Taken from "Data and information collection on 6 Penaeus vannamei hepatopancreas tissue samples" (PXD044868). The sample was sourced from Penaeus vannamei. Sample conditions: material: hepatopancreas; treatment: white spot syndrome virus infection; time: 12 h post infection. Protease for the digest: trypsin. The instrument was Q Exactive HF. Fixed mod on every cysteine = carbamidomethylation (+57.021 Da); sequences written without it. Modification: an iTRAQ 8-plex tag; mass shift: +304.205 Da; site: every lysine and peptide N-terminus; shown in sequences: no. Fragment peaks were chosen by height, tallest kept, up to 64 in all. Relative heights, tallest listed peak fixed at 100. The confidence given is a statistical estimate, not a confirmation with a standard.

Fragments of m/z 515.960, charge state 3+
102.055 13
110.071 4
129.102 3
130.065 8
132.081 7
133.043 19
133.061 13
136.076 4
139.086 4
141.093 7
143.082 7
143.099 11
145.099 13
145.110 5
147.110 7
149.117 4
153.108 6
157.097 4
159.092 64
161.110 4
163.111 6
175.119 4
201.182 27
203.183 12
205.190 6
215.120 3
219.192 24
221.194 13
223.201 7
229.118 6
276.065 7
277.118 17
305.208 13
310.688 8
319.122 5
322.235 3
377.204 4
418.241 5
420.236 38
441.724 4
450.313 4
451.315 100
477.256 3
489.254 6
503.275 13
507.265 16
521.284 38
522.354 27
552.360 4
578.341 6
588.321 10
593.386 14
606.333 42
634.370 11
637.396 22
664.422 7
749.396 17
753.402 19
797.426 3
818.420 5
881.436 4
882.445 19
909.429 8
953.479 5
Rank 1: DSVFEAAAK (99%)
Monoisotopic mass: 1544.8660 Da | Matched intensity: 41% | Protein's organism: Penaeus vannamei | Neutral mass: 1544.858 Da | Order not shown by the fragments: none
Interpreted peaks:
102.055 13 immonium E
110.071 4 ?
129.102 3 ?
130.065 8 ?
132.081 7 ?
133.043 19 ?
133.061 13 ?
136.076 4 ?
139.086 4 ?
141.093 7 ?
143.082 7 ?
143.099 11 ?
145.099 13 ?
145.110 5 ?
147.110 7 ?
149.117 4 ?
153.108 6 ?
157.097 4 ?
159.092 64 ?
161.110 4 ?
163.111 6 ?
175.119 4 ?
201.182 27 ?
203.183 12 ?
205.190 6 ?
215.120 3 ?
219.192 24 ?
221.194 13 ?
223.201 7 ?
229.118 6 ?
276.065 7 ?
277.118 17 ?
305.208 13 whole tag
310.688 8 ?
319.122 5 ?
322.235 3 ?
377.204 4 ?
418.241 5 ?
420.236 38 b1
441.724 4 ?
450.313 4 ?
451.315 100 y1
477.256 3 ?
489.254 6 b2-18
503.275 13 ?
507.265 16 b2
521.284 38 ?
522.354 27 y2
552.360 4 ?
578.341 6 a3
588.321 10 b3-18
593.386 14 y3
606.333 42 b3
634.370 11 ?
637.396 22 ?
664.422 7 y4
749.396 17 ?
753.402 19 b4
797.426 3 ?
818.420 5 ?
881.436 4 ?
882.445 19 b5
909.429 8 ?
953.479 5 b6